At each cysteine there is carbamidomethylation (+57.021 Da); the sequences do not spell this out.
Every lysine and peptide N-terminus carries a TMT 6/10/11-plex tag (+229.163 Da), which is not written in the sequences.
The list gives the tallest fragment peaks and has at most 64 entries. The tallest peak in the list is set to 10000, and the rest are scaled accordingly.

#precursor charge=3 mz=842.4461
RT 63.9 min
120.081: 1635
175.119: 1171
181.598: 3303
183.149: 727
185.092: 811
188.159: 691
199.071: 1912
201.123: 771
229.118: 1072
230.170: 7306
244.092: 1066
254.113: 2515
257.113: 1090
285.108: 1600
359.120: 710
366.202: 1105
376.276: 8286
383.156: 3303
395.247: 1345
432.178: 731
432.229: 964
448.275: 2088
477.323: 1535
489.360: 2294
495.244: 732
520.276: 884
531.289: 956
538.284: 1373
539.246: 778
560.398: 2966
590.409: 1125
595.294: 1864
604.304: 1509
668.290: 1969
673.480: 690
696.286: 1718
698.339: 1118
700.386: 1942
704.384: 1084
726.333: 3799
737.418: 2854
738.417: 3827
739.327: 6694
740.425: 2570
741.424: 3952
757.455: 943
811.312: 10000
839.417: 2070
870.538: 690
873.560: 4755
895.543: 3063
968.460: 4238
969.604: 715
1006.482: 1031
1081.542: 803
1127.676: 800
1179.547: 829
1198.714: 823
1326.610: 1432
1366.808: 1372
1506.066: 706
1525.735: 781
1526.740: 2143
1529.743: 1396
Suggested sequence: SDYMLEIADQVDQDIALK
Reliability: confident
Other possibilities: none in contention
Modifications: only the fixed ones
Formula: C105[13C]8H183N23[15N]2O37S
Theoretical neutral mass: 2524.3137 Da
Precursor mass error: +1.1 ppm
Source protein: Focal adhesion kinase 1 (Ptk2, O35346)
Taxon: Rattus norvegicus
Precursor neutral mass: 2524.316 Da
Residues the ladder does not order: S1-D2, A8-D14
Ions assigned: 230.170 is tag ion; 359.120 is int(DQD); 376.276 is y1+; 432.229 is b2+; 489.360 is y2+; 560.398 is y3+; 595.294 is b3+; 673.480 is y4+; 698.339 is a4+; 726.333 is b4+; 839.417 is b5+; 968.460 is b6+; 1081.542 is b7+

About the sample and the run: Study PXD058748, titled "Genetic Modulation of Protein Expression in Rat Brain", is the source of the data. Material from Rattus norvegicus was analysed. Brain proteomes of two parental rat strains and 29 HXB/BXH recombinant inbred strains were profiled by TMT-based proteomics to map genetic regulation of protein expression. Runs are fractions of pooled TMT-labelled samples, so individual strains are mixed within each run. Sample details: material: whole brain. Proteins were digested with trypsin. Fragmentation: HCD; instrument: Orbitrap Fusion.